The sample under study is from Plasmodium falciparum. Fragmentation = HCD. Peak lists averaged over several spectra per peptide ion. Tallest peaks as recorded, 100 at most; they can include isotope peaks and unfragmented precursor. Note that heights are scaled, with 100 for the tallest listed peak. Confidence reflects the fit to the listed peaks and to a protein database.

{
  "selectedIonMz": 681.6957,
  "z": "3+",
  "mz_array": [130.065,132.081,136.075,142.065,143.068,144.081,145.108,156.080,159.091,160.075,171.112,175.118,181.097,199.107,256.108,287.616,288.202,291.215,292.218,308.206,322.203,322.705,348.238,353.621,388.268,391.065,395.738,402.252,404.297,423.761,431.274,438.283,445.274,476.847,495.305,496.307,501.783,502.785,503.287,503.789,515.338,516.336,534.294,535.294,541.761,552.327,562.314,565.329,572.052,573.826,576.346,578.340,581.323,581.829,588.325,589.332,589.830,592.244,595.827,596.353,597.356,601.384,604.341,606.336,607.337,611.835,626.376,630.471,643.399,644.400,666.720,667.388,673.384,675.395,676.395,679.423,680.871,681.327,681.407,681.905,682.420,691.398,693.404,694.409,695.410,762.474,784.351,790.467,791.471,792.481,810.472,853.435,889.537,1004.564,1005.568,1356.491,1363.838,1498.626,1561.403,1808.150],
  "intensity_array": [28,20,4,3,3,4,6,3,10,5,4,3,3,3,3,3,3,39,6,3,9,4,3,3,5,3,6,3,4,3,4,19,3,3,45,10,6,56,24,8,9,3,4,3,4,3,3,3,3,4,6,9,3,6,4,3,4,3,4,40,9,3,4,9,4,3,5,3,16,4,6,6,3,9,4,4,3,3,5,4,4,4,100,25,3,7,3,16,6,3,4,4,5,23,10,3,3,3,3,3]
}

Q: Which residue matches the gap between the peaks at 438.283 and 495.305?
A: The spacing of 57.022 matches glycine (G), whose residue mass is 57.021.

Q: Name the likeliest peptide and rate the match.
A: {"[iTRAQ4plex]-RTIQFVDWC[Carbamidomethyl]PTGFK[iTRAQ4plex]": "firm"}

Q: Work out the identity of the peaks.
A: 693.404 y5 | 502.785 b7++ | 495.305 y3 | 596.353 y4 | 291.215 y1 | 694.409 y5 isotope | 503.287 b7++ isotope | 1004.564 b7 | 438.283 y2 | 643.399 b4 | 790.467 b5 | 496.307 y3 isotope | 1005.568 b7 isotope | 159.091 immonium W | 322.203 b4++ | 515.338 b3 | 597.356 y4 isotope | 578.340 y4-H2O | 675.395 y5-H2O | 503.789 b7++ 2nd isotope | 762.474 a5 | 145.108 intact tag | 791.471 b5 isotope | 395.738 b5++ | 292.218 y1 isotope | 626.376 b4-NH3 | 889.537 b6 | 595.827 b8++ | 853.435 y6 | 322.705 b4++ isotope | 644.400 b4 isotope | 171.112 internal PT-CO | 676.395 y5-H2O isotope | 695.410 y5 2nd isotope | 792.481 b5 2nd isotope | 445.274 b6++ | 181.097 internal PT-H2O | 516.336 b3 isotope | 199.107 internal PT

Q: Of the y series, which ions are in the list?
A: y1, y2, y3, y4, y5 and y6.

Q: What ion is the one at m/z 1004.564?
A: m/z 1004.564 = b7; the first 7 residues (RTIQFVD), charge 1+.